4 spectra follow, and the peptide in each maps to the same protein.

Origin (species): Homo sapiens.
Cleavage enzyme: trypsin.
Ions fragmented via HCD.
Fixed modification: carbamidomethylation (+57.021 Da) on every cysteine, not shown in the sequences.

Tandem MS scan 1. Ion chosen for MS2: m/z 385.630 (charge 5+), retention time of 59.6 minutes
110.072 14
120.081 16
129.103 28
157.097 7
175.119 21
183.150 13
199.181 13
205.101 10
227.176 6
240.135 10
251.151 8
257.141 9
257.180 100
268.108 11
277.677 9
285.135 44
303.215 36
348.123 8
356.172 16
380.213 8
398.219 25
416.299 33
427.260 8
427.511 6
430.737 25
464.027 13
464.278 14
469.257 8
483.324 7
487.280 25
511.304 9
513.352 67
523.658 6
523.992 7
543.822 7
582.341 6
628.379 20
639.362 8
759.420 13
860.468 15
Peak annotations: 175.119 y1 +R, 303.215 y2 +K, 416.299 y3 +I, 513.352 y4 +P, 257.180 y4^2+, 628.379 y5 +D, 759.420 y6 +M, 380.213 y6^2+, 860.468 y7 +T, 430.737 y7^2+, 487.280 y8^2+ +L, 543.822 y9^2+ +L, 523.658 y13^3+, 356.172 b3 +AFH, 469.257 b4 +L, 582.341 b5 +L, 199.181 internal LL-CO, 227.176 internal LL, 251.151 internal HL, 257.141 internal FH-CO, 285.135 internal FH, 348.123 internal TMD, 398.219 internal FHL, 511.304 internal FHLL, 110.072 imm. H, 120.081 imm. F, 523.992 y13^3+ 13C
Peptide candidates:
1. AFHLLQKLLTMDPIKR, 0.99

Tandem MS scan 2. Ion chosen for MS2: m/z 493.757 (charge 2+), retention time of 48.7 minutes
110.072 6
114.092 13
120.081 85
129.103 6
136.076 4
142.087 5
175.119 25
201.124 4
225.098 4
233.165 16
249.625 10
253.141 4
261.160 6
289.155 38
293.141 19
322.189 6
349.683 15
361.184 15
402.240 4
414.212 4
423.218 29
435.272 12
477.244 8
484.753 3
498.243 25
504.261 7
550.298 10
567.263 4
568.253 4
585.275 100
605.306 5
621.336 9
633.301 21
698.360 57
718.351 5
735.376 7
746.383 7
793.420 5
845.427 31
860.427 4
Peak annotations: 175.119 y1 +R, 361.184 y3 +AD, 498.243 y4 +H, 249.625 y4^2+, 585.275 y5 +S, 293.141 y5^2+, 698.360 y6 +L, 349.683 y6^2+, 845.427 y7 +F, 423.218 y7^2+, 142.087 b1 +(+42.01)-V, 289.155 b2 +F, 402.240 b3 +L, 567.263 y5-H2O, 568.253 y5-NH3, 414.212 y7-H2O^2+, 114.092 a1, 261.160 a2, 484.753 precursor-H2O^2+, 201.124 internal LS, 225.098 internal SH, 110.072 imm. H, 120.081 imm. F
Peptide candidates:
1. (+42.01)-VFLSHADR, 0.99

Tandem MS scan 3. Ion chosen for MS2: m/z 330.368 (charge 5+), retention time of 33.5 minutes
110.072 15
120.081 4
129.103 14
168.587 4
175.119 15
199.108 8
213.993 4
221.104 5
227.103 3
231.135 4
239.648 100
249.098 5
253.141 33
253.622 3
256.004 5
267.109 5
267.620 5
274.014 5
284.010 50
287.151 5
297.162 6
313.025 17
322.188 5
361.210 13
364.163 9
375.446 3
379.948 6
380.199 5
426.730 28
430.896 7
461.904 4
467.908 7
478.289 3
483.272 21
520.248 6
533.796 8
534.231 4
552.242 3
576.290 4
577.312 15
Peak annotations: 175.119 y1 +R, 478.289 y3 +FR, 239.648 y3^2+, 297.162 y4^2+ +D, 361.210 y5^2+ +K, 426.730 y6^2+ +M, 483.272 y7^2+ +L, 533.796 y8^2+ +T, 577.312 y9^2+ +S, 430.896 y10^3+ +H, 231.135 y3-NH3^2+, 576.290 y4-NH3, 199.108 internal PE-CO, 227.103 internal PE, 249.098 internal EH-H2O, 267.109 internal EH, 364.163 internal PEH, 552.242 internal PEHST, 110.072 imm. H, 120.081 imm. F
Peptide candidates:
1. MPEHSTLMKDFRR, 0.99

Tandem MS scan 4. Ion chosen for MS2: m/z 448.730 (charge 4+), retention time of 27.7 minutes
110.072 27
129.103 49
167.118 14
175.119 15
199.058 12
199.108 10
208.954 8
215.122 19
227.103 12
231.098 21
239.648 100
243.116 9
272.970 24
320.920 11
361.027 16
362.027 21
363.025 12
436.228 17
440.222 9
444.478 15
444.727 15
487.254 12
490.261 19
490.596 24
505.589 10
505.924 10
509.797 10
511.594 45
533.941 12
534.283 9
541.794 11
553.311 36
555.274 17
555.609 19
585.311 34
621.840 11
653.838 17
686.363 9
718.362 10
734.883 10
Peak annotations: 175.119 y1 +R, 239.648 y3^2+ +FR, 541.794 y8^2+, 585.311 y9^2+ +S, 653.838 y10^2+ +H, 436.228 y10^3+, 718.362 y11^2+ +E, 511.594 y12^3+ +P, 555.274 y13^3+ +M, 509.797 y8-CH4SO^2+, 553.311 y9-CH4SO^2+, 621.840 y10-CH4SO^2+, 686.363 y11-CH4SO^2+, 243.116 b2-NH3, 444.478 precursor-NH3^4+, 199.108 internal PE-CO, 227.103 internal PE, 110.072 imm. H, 444.727 precursor-NH3^4+ 13C, 555.609 y13^3+ 13C
Peptide candidates:
1. KMPEHSTLM(+15.99)KDFRR, 0.99

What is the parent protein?
Cyclin-dependent kinase 8 (CDK8, P49336).

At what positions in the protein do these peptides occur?
VFLSHADR (84-91), KMPEHSTLMKDFRR (272-285), MPEHSTLMKDFRR (273-285), AFHLLQKLLTMDPIKR (308-323).

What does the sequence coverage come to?
8% of the protein: 38 of 464 residues.